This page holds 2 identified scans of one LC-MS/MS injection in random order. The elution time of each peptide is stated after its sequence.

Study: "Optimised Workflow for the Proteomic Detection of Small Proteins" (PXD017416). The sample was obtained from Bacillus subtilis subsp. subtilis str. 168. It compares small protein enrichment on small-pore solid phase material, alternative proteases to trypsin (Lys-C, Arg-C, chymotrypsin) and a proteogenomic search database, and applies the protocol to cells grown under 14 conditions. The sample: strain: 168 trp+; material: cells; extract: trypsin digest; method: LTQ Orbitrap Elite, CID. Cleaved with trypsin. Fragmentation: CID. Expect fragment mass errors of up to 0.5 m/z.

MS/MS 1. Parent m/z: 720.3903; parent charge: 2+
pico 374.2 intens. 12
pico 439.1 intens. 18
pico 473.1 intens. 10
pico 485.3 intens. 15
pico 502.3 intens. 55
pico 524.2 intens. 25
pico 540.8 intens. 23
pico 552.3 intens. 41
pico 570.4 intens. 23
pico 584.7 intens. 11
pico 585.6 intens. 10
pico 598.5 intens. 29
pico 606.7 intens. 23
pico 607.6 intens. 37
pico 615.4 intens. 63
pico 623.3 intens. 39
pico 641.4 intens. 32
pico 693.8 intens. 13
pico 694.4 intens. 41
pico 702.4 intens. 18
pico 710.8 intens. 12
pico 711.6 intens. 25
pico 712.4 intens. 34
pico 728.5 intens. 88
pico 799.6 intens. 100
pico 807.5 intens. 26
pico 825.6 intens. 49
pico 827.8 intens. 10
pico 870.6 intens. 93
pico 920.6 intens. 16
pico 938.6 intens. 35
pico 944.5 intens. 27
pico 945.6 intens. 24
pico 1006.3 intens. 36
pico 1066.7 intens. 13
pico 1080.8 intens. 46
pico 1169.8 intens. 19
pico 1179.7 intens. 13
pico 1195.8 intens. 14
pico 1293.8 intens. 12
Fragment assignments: {"502.3": "y4", "615.4": "y5", "728.5": "y6", "799.6": "y7", "870.6": "y8", "1080.8": "y10", "1195.8": "y11", "598.5": "y11^2", "570.4": "b5", "641.4": "b6", "712.4": "b7", "825.6": "b8", "938.6": "b9", "1066.7": "b10", "1179.7": "b11", "485.3": "y4-NH3", "439.1": "b4-H2O", "552.3": "b5-H2O", "623.3": "b6-H2O", "694.4": "b7-H2O", "807.5": "b8-H2O", "920.6": "b9-H2O", "1293.8": "b12 or y12-NH3", "711.6": "parent-H2O^2"}
Rank 1: EDDPIAALIQLNK
Probability: 99%
Also possible: n/a
Recorded at 135.2 min

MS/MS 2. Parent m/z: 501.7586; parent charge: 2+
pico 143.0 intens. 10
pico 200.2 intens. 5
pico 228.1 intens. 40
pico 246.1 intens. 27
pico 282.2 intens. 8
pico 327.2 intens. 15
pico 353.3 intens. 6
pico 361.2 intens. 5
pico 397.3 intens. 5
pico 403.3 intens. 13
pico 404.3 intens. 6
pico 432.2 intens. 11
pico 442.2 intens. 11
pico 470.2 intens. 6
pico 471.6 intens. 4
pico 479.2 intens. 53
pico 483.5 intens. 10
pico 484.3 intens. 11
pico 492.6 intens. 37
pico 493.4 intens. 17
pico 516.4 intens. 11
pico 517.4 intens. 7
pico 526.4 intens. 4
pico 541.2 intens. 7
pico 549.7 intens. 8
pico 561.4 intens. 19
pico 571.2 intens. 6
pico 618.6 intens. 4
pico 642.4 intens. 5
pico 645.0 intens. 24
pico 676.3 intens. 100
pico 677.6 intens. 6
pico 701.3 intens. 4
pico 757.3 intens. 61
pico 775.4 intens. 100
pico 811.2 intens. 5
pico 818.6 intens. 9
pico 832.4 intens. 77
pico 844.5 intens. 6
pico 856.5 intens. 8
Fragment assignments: {"246.1": "y2", "361.2": "y3", "432.2": "y4", "561.4": "y5", "676.3": "y6", "775.4": "y7", "832.4": "y8", "228.1": "b2", "327.2": "b3", "442.2": "b4", "571.2": "b5", "642.4": "b6", "757.3": "b7", "856.5": "b8", "143.0": "a1", "200.2": "a2", "492.6": "parent-H2O^2"}
Rank 1: (+57.02)-LGVDEADVK
Probability: 85%
Also possible: n/a
Recorded at 46.1 min